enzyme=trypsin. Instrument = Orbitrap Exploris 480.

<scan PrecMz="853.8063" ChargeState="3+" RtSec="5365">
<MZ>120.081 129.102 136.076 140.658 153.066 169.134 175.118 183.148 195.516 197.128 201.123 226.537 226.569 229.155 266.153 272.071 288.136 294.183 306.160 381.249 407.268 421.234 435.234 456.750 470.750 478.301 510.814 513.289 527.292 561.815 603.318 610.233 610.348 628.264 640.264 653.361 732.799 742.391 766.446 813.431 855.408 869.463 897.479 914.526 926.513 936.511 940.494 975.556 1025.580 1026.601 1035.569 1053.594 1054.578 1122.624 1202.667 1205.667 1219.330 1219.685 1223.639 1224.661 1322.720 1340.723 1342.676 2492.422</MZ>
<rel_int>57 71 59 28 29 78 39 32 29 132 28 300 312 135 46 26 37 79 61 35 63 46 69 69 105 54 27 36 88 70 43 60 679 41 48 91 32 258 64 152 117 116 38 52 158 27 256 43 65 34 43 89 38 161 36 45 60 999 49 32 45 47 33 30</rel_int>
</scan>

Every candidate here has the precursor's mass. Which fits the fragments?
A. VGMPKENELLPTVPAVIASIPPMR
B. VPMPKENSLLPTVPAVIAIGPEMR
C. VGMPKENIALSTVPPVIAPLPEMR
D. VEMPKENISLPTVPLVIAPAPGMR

Answer: C
Count of matched b and y ions: 4 for A, 3 for B, 18 for C and 3 for D.

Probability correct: 99%
Marked peaks:
y1+ 175.118
y2+ 306.160
y6+ 742.391
y7+ 813.431
y8+ 926.513
y9+ 1025.580
y10+ 1122.624
y10++ 561.815
y11+ 1219.685
y11++ 610.348
b3+ 288.136
b5+ 513.289
b8+ 869.463
b8++ 435.234
b9+ 940.494
b9++ 470.750
b10++ 527.292
b13+ 1340.723
y11-NH3+ 1202.667
b10-H2O+ 1035.569
b12-H2O+ 1223.639
b13-H2O+ 1322.720
a2+ 129.102
VP-CO internal 169.134
VP internal 197.128
LS internal 201.123
VPP internal 294.183
PVIA internal 381.249
PPVI internal 407.268
PPVIA internal 478.301
PKENIA internal 653.361